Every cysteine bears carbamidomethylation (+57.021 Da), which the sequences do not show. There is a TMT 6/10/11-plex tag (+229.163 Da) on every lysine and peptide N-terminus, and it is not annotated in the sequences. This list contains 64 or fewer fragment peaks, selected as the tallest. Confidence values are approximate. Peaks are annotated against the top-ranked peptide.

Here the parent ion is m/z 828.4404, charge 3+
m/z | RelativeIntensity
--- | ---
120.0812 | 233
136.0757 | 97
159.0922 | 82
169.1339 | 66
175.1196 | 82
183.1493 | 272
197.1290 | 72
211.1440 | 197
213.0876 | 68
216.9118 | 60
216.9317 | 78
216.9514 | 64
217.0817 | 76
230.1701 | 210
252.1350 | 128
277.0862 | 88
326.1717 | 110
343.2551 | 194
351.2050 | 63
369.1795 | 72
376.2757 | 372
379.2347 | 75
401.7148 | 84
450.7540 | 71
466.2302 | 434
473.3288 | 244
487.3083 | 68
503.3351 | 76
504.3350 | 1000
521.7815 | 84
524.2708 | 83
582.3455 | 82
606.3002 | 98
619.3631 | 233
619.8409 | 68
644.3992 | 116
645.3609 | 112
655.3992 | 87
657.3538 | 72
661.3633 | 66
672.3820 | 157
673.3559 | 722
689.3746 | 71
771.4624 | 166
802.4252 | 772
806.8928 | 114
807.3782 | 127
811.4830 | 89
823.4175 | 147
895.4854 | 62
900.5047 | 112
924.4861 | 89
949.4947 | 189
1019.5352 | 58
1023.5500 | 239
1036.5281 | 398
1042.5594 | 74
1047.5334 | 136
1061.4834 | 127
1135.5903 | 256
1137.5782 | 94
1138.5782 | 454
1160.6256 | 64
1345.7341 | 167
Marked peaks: 175.1196 -> y1 +R, 606.3002 -> y5, 802.4252 -> y7 +PV, 401.7148 -> y7²⁺, 949.4947 -> y8 +F, 1036.5281 -> y9 +S, 1135.5903 -> y10 +V, 1345.7341 -> y12 +PI, 343.2551 -> b1 +L, 673.3559 -> b4 +P[+15.9949]GC, 924.4861 -> b7 +PPG, 1023.5500 -> b8 +V, 1138.5782 -> b9 +D, 645.3609 -> a4, 252.1350 -> internal PPG, 326.1717 -> internal DPI, 351.2050 -> internal PPGV, 369.1795 -> internal PGVD, 466.2302 -> internal PPGVD, 120.0812 -> immonium F, 230.1701 -> cleaved tag
Proposed sequence: LP[+15.9949]GCPPGVDPIVSFPVALSCR
Chance of being right: 70%
Could also be: none of these, probability 30%

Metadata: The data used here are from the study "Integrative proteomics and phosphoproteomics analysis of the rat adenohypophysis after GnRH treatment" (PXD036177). The specimen is from Rattus norvegicus. Conditions of this sample: material: adenohypophysis; multiplexed conditions: negative control and GnRH (gonadorelin) treated. Enzyme used for proteolysis: trypsin. Peptides were fragmented with HCD and the spectra were recorded on Q Exactive HF.